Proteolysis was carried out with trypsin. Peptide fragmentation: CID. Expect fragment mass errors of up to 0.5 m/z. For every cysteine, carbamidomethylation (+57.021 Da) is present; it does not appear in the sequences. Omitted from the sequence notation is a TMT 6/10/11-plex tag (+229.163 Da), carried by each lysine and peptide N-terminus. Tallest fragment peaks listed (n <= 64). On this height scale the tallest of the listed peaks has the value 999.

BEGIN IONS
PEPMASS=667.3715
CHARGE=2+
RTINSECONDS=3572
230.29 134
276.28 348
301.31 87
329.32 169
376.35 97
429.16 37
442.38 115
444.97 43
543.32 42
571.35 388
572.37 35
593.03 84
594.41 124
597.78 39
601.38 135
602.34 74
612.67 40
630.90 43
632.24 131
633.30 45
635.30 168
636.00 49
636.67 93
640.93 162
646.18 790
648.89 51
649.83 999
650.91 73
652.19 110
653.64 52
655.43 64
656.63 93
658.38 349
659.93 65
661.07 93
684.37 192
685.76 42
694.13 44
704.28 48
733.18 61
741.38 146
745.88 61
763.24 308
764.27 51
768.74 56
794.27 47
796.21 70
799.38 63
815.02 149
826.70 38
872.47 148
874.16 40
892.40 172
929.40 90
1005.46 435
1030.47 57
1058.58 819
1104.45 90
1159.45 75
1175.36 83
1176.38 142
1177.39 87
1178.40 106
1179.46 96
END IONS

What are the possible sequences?
VLELGMGETR (firm, 99%)

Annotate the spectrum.
* 276.28 = y2
* 301.31 = a1
* 329.32 = b1
* 442.38 = b2
* 543.32 = a3
* 571.35 = b3
* 572.37 = b3 isotope
* 593.03 = y5
* 632.24 = y6-H2O
* 658.38 = parent-H2O 2+
* 684.37 = b4
* 741.38 = b5
* 763.24 = y7
* 764.27 = y7 isotope
* 872.47 = b6
* 892.40 = y8
* 929.40 = b7
* 1005.46 = y9
* 1030.47 = a8
* 1058.58 = b8
* 1159.45 = b9

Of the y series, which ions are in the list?
y2, y5, y7, y8 and y9.

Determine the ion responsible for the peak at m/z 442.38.
m/z 442.38 = b2; the first 2 residues (VL), charge 1+.

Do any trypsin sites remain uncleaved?
There are none.